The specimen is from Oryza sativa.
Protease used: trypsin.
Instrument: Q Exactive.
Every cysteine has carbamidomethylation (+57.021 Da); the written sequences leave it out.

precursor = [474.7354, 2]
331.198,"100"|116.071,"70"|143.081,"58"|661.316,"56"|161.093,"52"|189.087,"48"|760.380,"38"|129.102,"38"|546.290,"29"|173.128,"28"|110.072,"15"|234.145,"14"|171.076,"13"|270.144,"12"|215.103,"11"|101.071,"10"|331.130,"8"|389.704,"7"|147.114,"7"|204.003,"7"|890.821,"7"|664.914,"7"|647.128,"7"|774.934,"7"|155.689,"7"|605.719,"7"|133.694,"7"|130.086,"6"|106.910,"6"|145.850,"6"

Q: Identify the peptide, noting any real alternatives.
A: {"STVDSQPSK": "99%"}

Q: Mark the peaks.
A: y1 147.114, y2 234.145, y3 331.198, y5 546.290, y6 661.316, y7 760.380, b2 189.087, y1-H2O 129.102, y1-NH3 130.086, b2-H2O 171.076, b3-H2O 270.144, a2 161.093, int(VD) 215.103, Imm-Q 101.071

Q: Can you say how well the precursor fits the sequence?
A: Theoretical m/z = 474.7353, thus error = +0.3 ppm.

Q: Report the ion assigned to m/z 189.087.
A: The ion b2 gives the peak at m/z 189.087; it corresponds to the first 2 residues (ST), charge 1+.